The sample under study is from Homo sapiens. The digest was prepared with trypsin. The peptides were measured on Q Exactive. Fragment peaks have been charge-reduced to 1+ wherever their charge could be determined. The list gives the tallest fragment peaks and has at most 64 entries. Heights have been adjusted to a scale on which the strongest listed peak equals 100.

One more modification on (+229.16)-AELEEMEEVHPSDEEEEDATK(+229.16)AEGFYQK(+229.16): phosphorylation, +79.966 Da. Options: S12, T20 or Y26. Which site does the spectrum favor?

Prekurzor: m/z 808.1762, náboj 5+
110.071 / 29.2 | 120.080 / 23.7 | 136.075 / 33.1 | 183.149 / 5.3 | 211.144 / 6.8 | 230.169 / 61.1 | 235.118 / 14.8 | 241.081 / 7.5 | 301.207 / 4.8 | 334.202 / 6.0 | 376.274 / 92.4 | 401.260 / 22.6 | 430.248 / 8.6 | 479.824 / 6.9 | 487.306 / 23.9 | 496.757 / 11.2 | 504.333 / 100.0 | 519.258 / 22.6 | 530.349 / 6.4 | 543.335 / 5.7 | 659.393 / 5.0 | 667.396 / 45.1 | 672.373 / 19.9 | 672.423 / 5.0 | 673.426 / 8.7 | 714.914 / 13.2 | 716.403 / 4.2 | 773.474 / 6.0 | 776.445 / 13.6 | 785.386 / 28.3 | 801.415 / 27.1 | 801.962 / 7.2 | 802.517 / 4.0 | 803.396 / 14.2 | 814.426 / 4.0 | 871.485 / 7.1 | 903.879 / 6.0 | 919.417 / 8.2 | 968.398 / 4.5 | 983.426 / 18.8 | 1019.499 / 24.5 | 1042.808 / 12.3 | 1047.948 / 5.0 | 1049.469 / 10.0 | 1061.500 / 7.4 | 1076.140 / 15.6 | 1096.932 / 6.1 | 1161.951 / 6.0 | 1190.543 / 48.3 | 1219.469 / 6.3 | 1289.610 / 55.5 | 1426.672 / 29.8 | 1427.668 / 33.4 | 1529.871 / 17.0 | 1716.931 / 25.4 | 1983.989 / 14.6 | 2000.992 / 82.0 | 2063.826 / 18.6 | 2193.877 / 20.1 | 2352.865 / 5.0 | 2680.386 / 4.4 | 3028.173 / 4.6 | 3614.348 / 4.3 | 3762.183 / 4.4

A fit to b16²⁺ at 1096.932, y9 at 1529.871 and b15 at 2063.826 is obtained with S12 and not with T20. A modification at S12 accounts for y3 at 667.396, y9 at 1529.871 and b15 at 2063.826, whereas one at Y26 does not. It sits on S12: (+229.16)-AELEEMEEVHPS(+79.97)DEEEEDATK(+229.16)AEGFYQK(+229.16).

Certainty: 99%
Peak assignments:
- 376.27: y1
- 504.33: y2
- 667.40: y3
- 334.20: y3²⁺
- 871.49: y5
- 714.91: y8²⁺
- 1529.87: y9
- 301.21: b1
- 430.25: b2
- 543.34: b3
- 672.37: b4
- 801.42: b5
- 1061.50: b7
- 1190.54: b8
- 1289.61: b9
- 1426.67: b10
- 2063.83: b15
- 1096.93: b16²⁺
- 487.31: y2-NH3
- 983.43: b15-H3PO4²⁺
- 1047.95: b16-H3PO4²⁺
- 235.12: internal HP
- 530.35: internal ATK(+229.16)
- 659.39: internal TK(+229.16)AE
- 110.07: immonium H
- 120.08: immonium F
- 136.08: immonium Y
- 230.17: whole tag
- 1427.67: b10 isotope